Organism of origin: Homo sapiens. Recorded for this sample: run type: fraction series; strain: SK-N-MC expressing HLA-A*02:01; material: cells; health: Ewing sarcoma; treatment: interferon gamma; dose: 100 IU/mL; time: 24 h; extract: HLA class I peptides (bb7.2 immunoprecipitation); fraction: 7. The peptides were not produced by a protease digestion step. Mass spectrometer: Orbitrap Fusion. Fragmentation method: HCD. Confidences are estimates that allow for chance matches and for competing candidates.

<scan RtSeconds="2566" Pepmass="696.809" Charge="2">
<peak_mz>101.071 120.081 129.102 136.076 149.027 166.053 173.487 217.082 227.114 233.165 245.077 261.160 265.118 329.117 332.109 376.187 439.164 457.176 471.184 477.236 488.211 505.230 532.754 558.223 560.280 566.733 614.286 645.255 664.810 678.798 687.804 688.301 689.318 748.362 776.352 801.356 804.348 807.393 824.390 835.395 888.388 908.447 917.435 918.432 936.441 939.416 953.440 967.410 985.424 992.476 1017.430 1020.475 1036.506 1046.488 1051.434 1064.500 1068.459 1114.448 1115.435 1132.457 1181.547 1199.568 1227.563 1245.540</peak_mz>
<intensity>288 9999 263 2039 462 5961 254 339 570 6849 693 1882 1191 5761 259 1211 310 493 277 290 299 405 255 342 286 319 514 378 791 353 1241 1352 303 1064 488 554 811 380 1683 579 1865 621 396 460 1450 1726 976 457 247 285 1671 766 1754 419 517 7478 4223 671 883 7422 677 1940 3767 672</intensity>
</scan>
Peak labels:
y1: 166.053
y2: 329.117
y3: 457.176
y4: 558.223
y5: 645.255
y6: 801.356
y7: 888.388
y8: 1017.430
y9: 1132.457
y9²⁺: 566.733
y10: 1245.540
b2: 261.160
b3: 376.187
b4: 505.230
b6: 748.362
b7: 835.395
b8: 936.441
b9: 1064.500
b9²⁺: 532.754
b10: 1227.563
b10²⁺: 614.286
y2-CH4SO: 265.118
y3-H2O: 439.164
y7-CH4SO: 824.390
y9-CH4SO: 1068.459
y9-H2O: 1114.448
y9-NH3: 1115.435
y10-CH4SO: 1181.547
b8-H2O: 918.432
b9-H2O: 1046.488
a2: 233.165
a4: 477.236
a8: 908.447
a9: 1036.506
a10: 1199.568
p-CH4SO²⁺: 664.810
p-H2O²⁺: 687.804
p-NH3²⁺: 688.301
internal-ES: 217.082
internal-DE: 245.077
internal-DES: 332.109
internal-DESR: 488.211
Q immonium: 101.071
F immonium: 120.081
Y immonium: 136.076
Candidate: FLDESRSTQYM[+15.9949] [confident, 99%]
Mods: oxidation on M11
Formula: C59H89N15O22S
Calculated mass: 1391.6027 Da
Protein match: RuvB-like 2 (RUVBL2, Q9Y230)
Taxon: Homo sapiens
Precursor neutral mass: 1391.603 Da